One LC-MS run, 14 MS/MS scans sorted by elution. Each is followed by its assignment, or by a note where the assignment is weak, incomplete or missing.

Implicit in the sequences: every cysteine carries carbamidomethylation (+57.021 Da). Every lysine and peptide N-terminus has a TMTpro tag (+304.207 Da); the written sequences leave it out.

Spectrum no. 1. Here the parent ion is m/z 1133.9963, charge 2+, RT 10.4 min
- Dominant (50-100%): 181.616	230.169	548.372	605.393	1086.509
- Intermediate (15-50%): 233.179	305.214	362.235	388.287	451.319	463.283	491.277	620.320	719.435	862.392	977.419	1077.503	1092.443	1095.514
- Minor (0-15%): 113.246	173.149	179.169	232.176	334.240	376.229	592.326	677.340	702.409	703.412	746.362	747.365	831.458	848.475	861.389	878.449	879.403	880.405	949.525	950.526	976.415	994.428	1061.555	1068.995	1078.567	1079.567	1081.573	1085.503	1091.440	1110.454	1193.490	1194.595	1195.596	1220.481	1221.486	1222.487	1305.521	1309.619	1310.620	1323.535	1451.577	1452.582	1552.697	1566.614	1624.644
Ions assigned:
451.319 y1
548.372 y2
605.393 y3
719.435 y4
848.475 y5
949.525 y6
1078.567 y7
362.235 b1
491.277 b2
620.320 b3
677.340 b4
702.409 y4-NH3
831.458 y5-NH3
746.362 b5-H3PO4
861.389 b6-H3PO4
976.415 b7-H3PO4
1091.440 b8-H3PO4
1220.481 b9-H3PO4
334.240 a1
463.283 a2
592.326 a3
305.214 tag ion
1221.486 b9-H3PO4 isotope
Leading candidate: GEEGS[+79.9663]DDDETENGPK (0.99)
Neutral mass: 2265.978 Da

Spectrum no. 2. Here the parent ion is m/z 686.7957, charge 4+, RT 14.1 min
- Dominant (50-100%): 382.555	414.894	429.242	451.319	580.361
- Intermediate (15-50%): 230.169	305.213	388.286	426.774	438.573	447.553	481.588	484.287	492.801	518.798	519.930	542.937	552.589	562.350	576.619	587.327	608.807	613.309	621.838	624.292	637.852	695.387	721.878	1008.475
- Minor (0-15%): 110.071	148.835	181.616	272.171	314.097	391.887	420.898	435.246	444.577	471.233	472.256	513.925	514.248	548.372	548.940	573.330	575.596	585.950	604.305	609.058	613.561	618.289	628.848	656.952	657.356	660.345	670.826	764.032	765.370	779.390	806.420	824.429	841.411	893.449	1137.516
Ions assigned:
451.319 y1
580.361 y2
695.387 y3
824.429 y4
426.774 b2 2+
484.287 b3 2+
562.350 y2-H2O
806.420 y4-H2O
893.449 y5-H3PO4
1008.475 y6-H3PO4
1137.516 y7-H3PO4
518.798 b4-H3PO4 2+
587.327 b5-H3PO4 2+
670.826 b6-H3PO4 2+
110.071 imm(H)
305.213 tag ion
Leading candidate: KDDS[+79.9663]HS[+79.9663]AEDS[+79.9663]EDEK (0.98)
Neutral mass: 2743.154 Da

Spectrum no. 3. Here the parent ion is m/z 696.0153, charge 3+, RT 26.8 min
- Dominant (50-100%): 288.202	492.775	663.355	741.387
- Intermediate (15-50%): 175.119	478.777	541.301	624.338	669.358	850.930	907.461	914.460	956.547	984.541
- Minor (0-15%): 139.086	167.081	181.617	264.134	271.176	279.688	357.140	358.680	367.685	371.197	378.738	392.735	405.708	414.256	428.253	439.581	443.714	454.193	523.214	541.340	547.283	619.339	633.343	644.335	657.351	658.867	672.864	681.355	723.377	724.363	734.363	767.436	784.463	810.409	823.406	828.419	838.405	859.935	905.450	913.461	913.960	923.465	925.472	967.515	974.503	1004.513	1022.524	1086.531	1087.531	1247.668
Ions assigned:
175.119 y1
288.202 y2
547.283 y5
644.335 y6
741.387 y7
371.197 y7 2+
279.688 b2 2+
784.463 b4
392.735 b4 2+
428.253 b5 2+
984.541 b6
492.775 b6 2+
541.301 b7 2+
271.176 y2-NH3
723.377 y7-H2O
724.363 y7-NH3
810.409 y8-H3PO4
405.708 y8-H3PO4 2+
907.461 y9-H3PO4
1004.513 y10-H3PO4
541.340 b2-NH3
767.436 b4-NH3
967.515 b6-NH3
1247.668 b9-H3PO4
624.338 b9-H3PO4 2+
672.864 b10-H3PO4 2+
850.930 b14-H3PO4 2+
956.547 a6
663.355 p-H3PO4 3+
357.140 internal PSGD
454.193 internal PPSGD
Leading candidate: PRPEAEPPS[+79.9663]PPSGDLR (0.99)
Neutral mass: 2085.024 Da

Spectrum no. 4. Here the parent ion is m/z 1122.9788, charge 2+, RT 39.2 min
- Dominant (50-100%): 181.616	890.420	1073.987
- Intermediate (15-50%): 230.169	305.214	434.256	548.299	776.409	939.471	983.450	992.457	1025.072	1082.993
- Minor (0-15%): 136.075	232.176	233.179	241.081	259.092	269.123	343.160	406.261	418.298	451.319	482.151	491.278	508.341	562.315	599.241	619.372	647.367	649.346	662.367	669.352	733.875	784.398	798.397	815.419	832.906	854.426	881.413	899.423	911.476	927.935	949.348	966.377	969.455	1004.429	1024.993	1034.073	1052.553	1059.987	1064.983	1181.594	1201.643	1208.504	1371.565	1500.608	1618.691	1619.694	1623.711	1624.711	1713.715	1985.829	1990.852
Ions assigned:
434.256 b1
548.299 b2
647.367 b3
776.409 b4
939.471 b5
1052.553 b6
1181.594 b7
669.352 b8 2+
733.875 b9 2+
798.397 b10 2+
966.377 y8-H3PO4
1208.504 y10-H3PO4
1371.565 y11-H3PO4
1500.608 y12-H3PO4
1713.715 y14-H3PO4
832.906 b11-H3PO4 2+
890.420 b12-H3PO4 2+
983.450 b14-H3PO4 2+
406.261 a1
619.372 a3
911.476 a5
1073.987 p-H3PO4 2+
241.081 internal EE-H2O
259.092 internal EE
343.160 internal NVE
136.075 imm(Y)
305.214 tag ion
Leading candidate: ENVEYIEREES[+79.9663]DGEY (0.99)
Neutral mass: 2243.943 Da

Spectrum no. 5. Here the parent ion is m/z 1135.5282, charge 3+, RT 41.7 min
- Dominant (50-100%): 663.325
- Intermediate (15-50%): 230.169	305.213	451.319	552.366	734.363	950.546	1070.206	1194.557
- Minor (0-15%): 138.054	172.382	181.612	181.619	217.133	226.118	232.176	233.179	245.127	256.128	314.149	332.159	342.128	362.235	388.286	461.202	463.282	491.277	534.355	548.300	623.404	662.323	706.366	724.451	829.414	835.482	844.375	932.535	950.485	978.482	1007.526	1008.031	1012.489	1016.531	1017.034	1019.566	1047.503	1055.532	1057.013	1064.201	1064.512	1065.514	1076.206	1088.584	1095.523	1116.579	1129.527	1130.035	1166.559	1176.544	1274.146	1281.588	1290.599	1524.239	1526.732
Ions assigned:
451.319 y1
552.366 y2
623.404 y3
724.451 y4
950.546 y6
362.235 b1
491.277 b2
548.300 b3
663.325 b4
734.363 b5
978.482 b7
1065.514 b8
1194.557 b9
534.355 y2-H2O
835.482 y5-H2O
932.535 y6-H2O
1019.566 y7-H3PO4
1047.503 b8-H2O
1176.544 b9-H2O
463.282 a2
706.366 a5
950.485 a7
1166.559 a9
217.133 internal PF-CO
245.127 internal PF
256.128 internal PGT
314.149 internal PFS-H2O
332.159 internal PFS
461.202 internal PFSE
305.213 tag ion
Leading candidate: GEGDAPFSEPGTTSTQRPS[+79.9663]S[+79.9663]PETATK with an M+1 precursor (0.35) or GEGDAPFSEPGTTS[+79.9663]TQRPSS[+79.9663]PETATK with an M+1 precursor (0.20) or GEGDAPFSEPGT[+79.9663]TSTQRPSS[+79.9663]PETATK with an M+1 precursor (0.10) or GEGDAPFSEPGTT[+79.9663]STQRPSS[+79.9663]PETATK with an M+1 precursor (0.10) or anything else (0.25)
Neutral mass: 3403.563 Da (M+1 peak)

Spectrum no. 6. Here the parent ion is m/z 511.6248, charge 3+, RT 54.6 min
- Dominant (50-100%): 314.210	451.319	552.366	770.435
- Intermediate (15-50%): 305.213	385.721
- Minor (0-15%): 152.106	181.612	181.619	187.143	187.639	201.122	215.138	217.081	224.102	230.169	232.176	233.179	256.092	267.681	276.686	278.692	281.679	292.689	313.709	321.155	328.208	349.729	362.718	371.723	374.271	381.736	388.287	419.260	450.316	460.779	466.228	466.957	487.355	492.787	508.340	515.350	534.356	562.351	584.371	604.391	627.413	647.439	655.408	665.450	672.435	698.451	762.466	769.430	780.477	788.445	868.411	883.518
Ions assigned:
451.319 y1
552.366 y2
276.686 y2 2+
665.450 y3
780.477 y4
515.350 b2
868.411 b5
534.356 y2-H2O
267.681 y2-H2O 2+
647.439 y3-H2O
762.466 y4-H2O
381.736 y4-H2O 2+
584.371 b3-H3PO4
655.408 b4-H3PO4
770.435 b5-H3PO4
883.518 b6-H3PO4
374.271 a1
487.355 a2
187.143 internal LT-CO
215.138 internal LT
305.213 tag ion
Leading candidate: PLS[+79.9663]ADLTK (0.99)
Neutral mass: 1531.853 Da

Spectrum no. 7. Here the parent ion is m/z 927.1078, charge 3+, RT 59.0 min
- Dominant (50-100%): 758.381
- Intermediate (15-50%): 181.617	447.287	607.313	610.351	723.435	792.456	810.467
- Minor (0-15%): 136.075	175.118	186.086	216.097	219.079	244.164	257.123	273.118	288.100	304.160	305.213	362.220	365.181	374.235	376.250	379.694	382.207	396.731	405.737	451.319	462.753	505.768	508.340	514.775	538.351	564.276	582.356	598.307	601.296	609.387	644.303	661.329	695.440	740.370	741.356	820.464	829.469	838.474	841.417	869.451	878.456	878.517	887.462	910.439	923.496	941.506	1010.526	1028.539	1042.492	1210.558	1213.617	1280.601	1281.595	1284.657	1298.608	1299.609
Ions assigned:
175.118 y1
304.160 y2
564.276 y4
661.329 y5
758.381 y6
379.694 y6 2+
376.250 b1
447.287 b2
610.351 b3
723.435 b4
810.467 b5
941.506 b6
1028.539 b7
1213.617 b9
1284.657 b10
644.303 y5-NH3
740.370 y6-H2O
741.356 y6-NH3
841.417 y7-H3PO4
1042.492 y9-H3PO4
1298.608 y12-H3PO4
792.456 b5-H2O
923.496 b6-H2O
1010.526 b7-H2O
582.356 a3
695.440 a4
186.086 internal QG
216.097 internal SQ
219.079 internal SM
257.123 internal QGA
273.118 internal SQG
136.075 imm(Y)
305.213 tag ion
1299.609 y12-H3PO4 isotope
Leading candidate: AAYLSMSQGAVANANST[+79.9663]PPPYER (0.90) or AAYLSMSQGAVANANS[+79.9663]TPPPYER (0.10)
Neutral mass: 2778.302 Da

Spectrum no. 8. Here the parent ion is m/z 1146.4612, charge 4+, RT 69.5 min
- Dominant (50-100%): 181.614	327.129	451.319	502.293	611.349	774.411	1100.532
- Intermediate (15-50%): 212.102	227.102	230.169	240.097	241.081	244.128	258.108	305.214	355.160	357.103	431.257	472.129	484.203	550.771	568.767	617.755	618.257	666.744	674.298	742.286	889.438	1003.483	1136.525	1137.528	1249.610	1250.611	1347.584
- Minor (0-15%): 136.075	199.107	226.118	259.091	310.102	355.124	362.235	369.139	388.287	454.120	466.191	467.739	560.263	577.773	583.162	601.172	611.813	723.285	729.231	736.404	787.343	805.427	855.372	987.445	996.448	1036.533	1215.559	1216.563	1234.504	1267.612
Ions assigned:
451.319 y1
611.349 y2
774.411 y3
889.438 y4
1003.483 y5
1100.532 y6
550.771 y6 2+
1215.559 y7
362.235 b1
666.744 b9 2+
723.285 b10 2+
431.257 b2-H3PO4
502.293 b3-H3PO4
736.404 b5-H3PO4
1234.504 b9-H3PO4
617.755 b9-H3PO4 2+
1347.584 b10-H3PO4
674.298 b10-H3PO4 2+
787.343 b12-H3PO4 2+
199.107 internal PE-CO
212.102 internal PN
227.102 internal PE
240.097 internal EQ-H2O
241.081 internal EE-H2O
258.108 internal EQ
259.091 internal EE
327.129 internal DPN
355.160 internal PEQ
484.203 internal PEQE
742.286 internal PEQEEE
136.075 imm(Y)
305.214 tag ion
618.257 b9-H3PO4 2+ isotope
1216.563 y7 isotope
Leading candidate: GS[+79.9663]APHS[+79.9663]ESDLPEQEEEILGS[+79.9663]DDDEQEDPNDYCK (0.50) or GS[+79.9663]APHSES[+79.9663]DLPEQEEEILGS[+79.9663]DDDEQEDPNDYCK (0.35)
Neutral mass: 4581.816 Da

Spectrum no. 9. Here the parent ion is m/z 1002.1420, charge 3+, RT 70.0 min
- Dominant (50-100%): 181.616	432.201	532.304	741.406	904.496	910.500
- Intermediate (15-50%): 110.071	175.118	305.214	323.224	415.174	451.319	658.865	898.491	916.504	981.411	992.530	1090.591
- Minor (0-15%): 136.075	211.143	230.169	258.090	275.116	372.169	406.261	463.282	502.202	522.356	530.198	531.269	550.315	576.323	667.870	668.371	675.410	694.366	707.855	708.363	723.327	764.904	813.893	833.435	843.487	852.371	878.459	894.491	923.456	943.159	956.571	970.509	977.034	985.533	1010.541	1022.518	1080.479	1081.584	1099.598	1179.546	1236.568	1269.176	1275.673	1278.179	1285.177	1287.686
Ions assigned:
175.118 y1
432.201 y3
531.269 y4
741.406 y6
707.855 y12 2+
406.261 b1
463.282 b2
415.174 y3-NH3
992.530 y9-H3PO4
658.865 y12-H3PO4 2+
1179.546 y22-NH3 2+
532.304 b3-H3PO4
843.487 b6-H3PO4
923.456 b6-H2O
956.571 b7-H3PO4
305.214 tag ion
Leading candidate: TGS[+79.9663]PLTIGPGASS[+79.9663]PARPAT[+79.9663]PLVPCR (0.65) or TGS[+79.9663]PLTIGPGAS[+79.9663]SPARPAT[+79.9663]PLVPCR (0.10) or TGSPLT[+79.9663]IGPGASS[+79.9663]PARPAT[+79.9663]PLVPCR (0.10) or anything else (0.15)
Neutral mass: 3003.404 Da

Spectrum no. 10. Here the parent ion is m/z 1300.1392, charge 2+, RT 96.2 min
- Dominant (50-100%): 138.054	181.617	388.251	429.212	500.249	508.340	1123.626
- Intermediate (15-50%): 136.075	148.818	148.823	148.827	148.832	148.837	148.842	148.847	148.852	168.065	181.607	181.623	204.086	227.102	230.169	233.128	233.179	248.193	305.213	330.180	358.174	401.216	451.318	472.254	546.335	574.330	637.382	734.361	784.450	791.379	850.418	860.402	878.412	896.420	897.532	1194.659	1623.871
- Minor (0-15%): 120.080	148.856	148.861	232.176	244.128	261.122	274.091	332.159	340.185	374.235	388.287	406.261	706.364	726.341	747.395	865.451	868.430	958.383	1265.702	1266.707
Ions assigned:
451.318 y1
508.340 y2
637.382 y3
784.450 y4
897.532 y5
1123.626 y7
1194.659 y8
1265.702 y9
574.330 b2-H3PO4
734.361 b3-H3PO4
791.379 b4-H3PO4
878.412 b5-H3PO4
958.383 b5-H2O
332.159 internal PYA
340.185 internal PEL
358.174 internal PPY
429.212 internal PPYA
500.249 internal PPYAA
120.080 imm(F)
136.075 imm(Y)
305.213 tag ion
1266.707 y9 isotope
Leading candidate: T[+79.9663]WCGSPPYAAPELFEGK with an M+1 precursor (0.95)
Neutral mass: 2598.264 Da (M+1 peak)

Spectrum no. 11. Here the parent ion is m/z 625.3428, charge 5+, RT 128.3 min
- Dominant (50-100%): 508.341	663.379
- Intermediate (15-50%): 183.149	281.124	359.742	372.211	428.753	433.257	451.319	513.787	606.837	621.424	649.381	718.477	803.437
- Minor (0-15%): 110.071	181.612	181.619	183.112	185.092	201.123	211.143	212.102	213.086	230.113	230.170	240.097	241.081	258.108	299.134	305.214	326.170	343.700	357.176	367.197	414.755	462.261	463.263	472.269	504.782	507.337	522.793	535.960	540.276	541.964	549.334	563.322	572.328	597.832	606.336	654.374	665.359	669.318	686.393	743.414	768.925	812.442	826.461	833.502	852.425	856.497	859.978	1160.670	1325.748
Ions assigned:
451.319 y1
508.341 y2
621.424 y3
718.477 y4
359.742 y4 2+
833.502 y5
549.334 b2
686.393 b3
343.700 b3 2+
743.414 b4
372.211 b4 2+
856.497 b5
428.753 b5 2+
572.328 y8-NH3 2+
463.263 b6-H3PO4 2+
513.787 b7-H3PO4 2+
563.322 b8-H3PO4 2+
606.837 b9-H3PO4 2+
1325.748 b10-H3PO4
663.379 b10-H3PO4 2+
768.925 b12-H3PO4 2+
812.442 b13-H3PO4 2+
852.425 b13-H2O 2+
183.112 internal TV-H2O
183.149 internal LP-CO
185.092 internal DP-CO
201.123 internal TV
211.143 internal LP
212.102 internal PN
213.086 internal DP
230.113 internal QE-CO
240.097 internal QE-H2O
258.108 internal QE
281.124 internal PNS-H2O
299.134 internal PNS
326.170 internal DPL
357.176 internal QEV
540.276 internal PNSLQ
669.318 internal PNSLQE
110.071 imm(H)
305.214 tag ion
Leading candidate: PFHGIS[+79.9663]TVSLPNSLQEVVDPLGK (0.35) or PFHGIST[+79.9663]VSLPNSLQEVVDPLGK (0.35) or PFHGISTVS[+79.9663]LPNSLQEVVDPLGK (0.30)
Neutral mass: 3121.678 Da

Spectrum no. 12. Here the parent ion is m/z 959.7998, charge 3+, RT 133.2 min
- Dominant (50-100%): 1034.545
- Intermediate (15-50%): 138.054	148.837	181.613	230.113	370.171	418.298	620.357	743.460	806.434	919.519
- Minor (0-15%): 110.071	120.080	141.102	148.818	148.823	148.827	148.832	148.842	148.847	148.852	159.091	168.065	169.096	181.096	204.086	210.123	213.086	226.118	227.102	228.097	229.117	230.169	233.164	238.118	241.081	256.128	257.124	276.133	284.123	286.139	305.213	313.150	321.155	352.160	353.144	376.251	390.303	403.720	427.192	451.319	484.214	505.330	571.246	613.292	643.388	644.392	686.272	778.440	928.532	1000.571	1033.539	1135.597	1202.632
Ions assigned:
643.388 y6
928.532 y8
418.298 b1
644.392 b3
743.460 b4
390.303 a1
159.091 imm(W)
305.213 tag ion
Leading candidate: LPEVPPS[+79.9663]EEEEQ[+0.9840]EAWVNALLGR (0.40) or anything else (0.60)
Neutral mass: 2876.378 Da

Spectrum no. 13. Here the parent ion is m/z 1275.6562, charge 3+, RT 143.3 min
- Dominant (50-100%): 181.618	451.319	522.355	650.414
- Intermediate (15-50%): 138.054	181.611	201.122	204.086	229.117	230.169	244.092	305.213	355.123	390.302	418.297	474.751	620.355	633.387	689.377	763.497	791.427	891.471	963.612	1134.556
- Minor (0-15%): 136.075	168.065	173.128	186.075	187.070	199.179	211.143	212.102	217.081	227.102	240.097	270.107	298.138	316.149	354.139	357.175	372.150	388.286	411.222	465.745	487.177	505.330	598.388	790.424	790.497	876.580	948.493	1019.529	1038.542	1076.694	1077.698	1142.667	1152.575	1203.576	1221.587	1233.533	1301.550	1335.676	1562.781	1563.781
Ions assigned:
451.319 y1
522.355 y2
650.414 y3
763.497 y4
876.580 y5
963.612 y6
1076.694 y7
418.297 b1
505.330 b2
620.355 b3
633.387 y3-NH3
689.377 b4-H3PO4
790.424 b5-H3PO4
891.471 b6-H3PO4
948.493 b7-H3PO4
1019.529 b8-H3PO4
1134.556 b9-H3PO4
1221.587 b10-H3PO4
1301.550 b10-H2O
1562.781 b13-H3PO4
390.302 a1
173.128 internal SL-CO
187.070 internal AD
201.122 internal SL
217.081 internal SE
229.117 internal LD
244.092 internal DQ
298.138 internal DSL-H2O
316.149 internal DSL
357.175 internal QDL
372.150 internal DQQ
487.177 internal DQQD
305.213 tag ion
791.427 b5-H3PO4 isotope
1077.698 y7 isotope
1563.781 b13-H3PO4 isotope
Leading candidate: LSDS[+79.9663]TTGADSLLDISSEADQQDLLSLLQAK with an M+2 precursor (0.65) or LSDST[+79.9663]TGADSLLDISSEADQQDLLSLLQAK with an M+2 precursor (0.20) or LSDSTT[+79.9663]GADSLLDISSEADQQDLLSLLQAK with an M+2 precursor (0.15)
Neutral mass: 3823.947 Da (M+2 peak)

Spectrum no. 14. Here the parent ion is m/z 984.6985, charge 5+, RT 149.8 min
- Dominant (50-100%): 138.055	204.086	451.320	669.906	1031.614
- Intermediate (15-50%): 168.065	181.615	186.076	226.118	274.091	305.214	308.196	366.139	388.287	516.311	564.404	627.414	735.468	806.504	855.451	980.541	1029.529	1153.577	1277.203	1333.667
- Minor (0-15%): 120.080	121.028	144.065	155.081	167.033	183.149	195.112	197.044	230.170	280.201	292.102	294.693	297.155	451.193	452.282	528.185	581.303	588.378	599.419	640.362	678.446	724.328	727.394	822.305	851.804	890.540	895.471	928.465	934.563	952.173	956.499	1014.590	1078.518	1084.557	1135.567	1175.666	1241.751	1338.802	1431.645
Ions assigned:
451.320 y1
564.404 y2
678.446 y3
735.468 y4
806.504 y5
934.563 y7
1031.614 y8
516.311 y8 2+
1241.751 y10
1338.802 y11
669.906 y11 2+
452.282 b1
640.362 b3
727.394 b4
855.451 b5
956.499 b6
1084.557 b7
1078.518 b13 2+
1014.590 y8-NH3
1153.577 b8-H3PO4
1431.645 b10-H3PO4
1029.529 b13-H3PO4 2+
155.081 internal PG
195.112 internal PP
226.118 internal PGA
297.155 internal PGAA
308.196 internal PPL
627.414 internal PPK
120.080 imm(F)
305.214 tag ion
Leading candidate: FTSSQTQS[+79.9663]PT[+79.9663]PPKPPS[+79.9663]PSFELGLSSFPPLPGAAGNLK (0.60) or FTSSQTQS[+79.9663]PT[+79.9663]PPKPPSPS[+79.9663]FELGLSSFPPLPGAAGNLK (0.15) or FTSSQTQS[+79.9663]PT[+79.9663]PPKPPSPSFELGLS[+79.9663]SFPPLPGAAGNLK (0.15) or FTSSQTQS[+79.9663]PT[+79.9663]PPKPPSPSFELGLSS[+79.9663]FPPLPGAAGNLK (0.10)
Neutral mass: 4918.456 Da

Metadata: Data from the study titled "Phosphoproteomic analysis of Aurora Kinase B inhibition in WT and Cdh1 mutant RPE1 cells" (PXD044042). Source species: Homo sapiens. Recorded for this sample: strain: RPE1; material: cells; tmt mix: wild type and Cdh1 mutant, barasertib and untreated. Peptides were produced with trypsin as the protease. MS instrument: Orbitrap Eclipse | fragmentation: HCD.